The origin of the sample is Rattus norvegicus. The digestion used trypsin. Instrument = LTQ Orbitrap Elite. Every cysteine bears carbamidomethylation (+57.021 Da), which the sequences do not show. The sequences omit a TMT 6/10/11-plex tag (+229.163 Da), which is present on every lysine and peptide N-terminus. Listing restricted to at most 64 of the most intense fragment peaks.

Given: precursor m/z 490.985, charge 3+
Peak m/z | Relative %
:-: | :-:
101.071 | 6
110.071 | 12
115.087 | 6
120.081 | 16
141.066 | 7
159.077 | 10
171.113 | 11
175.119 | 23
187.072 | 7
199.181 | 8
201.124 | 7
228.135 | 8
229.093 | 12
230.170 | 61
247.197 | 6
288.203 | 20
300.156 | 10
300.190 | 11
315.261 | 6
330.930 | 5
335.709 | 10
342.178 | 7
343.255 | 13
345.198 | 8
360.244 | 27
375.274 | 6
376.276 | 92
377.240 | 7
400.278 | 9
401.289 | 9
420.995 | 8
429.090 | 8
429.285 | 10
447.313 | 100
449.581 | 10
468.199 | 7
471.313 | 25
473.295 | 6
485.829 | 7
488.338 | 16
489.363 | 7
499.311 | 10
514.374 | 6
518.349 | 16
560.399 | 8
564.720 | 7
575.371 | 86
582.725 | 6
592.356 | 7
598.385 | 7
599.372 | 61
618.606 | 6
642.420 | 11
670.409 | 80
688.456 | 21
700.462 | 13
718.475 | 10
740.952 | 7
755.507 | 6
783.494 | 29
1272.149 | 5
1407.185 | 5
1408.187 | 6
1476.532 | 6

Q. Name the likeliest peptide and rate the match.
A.
* LGAQALLGAAK (firm)

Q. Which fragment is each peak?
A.
101.071 → Q immonium
171.113 → internal LG
230.170 → cleaved tag
315.261 → a1
343.255 → b1
376.276 → y1
400.278 → b2
447.313 → y2
471.313 → b3
518.349 → y3
575.371 → y4
599.372 → b4
670.409 → b5
688.456 → y5
783.494 → b6